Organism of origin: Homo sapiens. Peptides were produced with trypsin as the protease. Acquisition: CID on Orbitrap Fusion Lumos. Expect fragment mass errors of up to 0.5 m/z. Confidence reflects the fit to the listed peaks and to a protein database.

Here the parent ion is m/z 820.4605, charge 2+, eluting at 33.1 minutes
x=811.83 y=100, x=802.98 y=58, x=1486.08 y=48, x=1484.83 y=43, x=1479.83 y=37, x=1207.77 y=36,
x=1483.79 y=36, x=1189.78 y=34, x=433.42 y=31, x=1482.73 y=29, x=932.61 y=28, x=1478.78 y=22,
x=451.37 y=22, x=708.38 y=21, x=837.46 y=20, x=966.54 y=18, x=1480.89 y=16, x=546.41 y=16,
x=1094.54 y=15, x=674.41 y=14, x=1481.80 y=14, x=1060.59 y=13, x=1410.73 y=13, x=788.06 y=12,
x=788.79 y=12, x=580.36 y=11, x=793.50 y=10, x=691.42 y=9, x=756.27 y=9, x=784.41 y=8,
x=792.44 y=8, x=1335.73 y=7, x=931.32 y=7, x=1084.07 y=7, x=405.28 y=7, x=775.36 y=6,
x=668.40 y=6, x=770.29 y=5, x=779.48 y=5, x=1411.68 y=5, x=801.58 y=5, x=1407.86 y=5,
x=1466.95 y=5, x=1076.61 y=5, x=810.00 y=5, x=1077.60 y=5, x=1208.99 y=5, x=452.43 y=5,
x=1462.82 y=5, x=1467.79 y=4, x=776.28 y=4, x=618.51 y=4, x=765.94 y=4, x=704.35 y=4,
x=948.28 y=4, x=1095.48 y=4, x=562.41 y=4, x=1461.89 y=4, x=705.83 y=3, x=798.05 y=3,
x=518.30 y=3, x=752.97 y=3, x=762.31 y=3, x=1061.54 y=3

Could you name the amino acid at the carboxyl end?
K, that is, lysine.

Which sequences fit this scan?
[TMTpro]-QLQEEQEK[TMTpro]
Assignment confidence: 99%

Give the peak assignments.
451.37 -> y1, 580.36 -> y2, 708.38 -> y3, 837.46 -> y4, 966.54 -> y5, 1094.54 -> y6, 1207.77 -> y7, 546.41 -> b2, 674.41 -> b3, 932.61 -> b5, 1060.59 -> b6, 1189.78 -> b7, 562.41 -> y2-H2O, 691.42 -> y3-NH3, 1076.61 -> y6-H2O, 405.28 -> a1, 518.30 -> a2, 433.42 -> b1 or y1-H2O, 811.83 -> prec-H2O²⁺, 452.43 -> y1+i, 1061.54 -> b6+i, 1095.48 -> y6+i

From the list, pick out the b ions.
b2, b3, b5, b6 and b7.

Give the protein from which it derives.
Inner centromere protein (INCENP, Q9NQS7), residues 771 to 778.

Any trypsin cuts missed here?
None were missed.

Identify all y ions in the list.
y1, y2, y3, y4, y5, y6 and y7.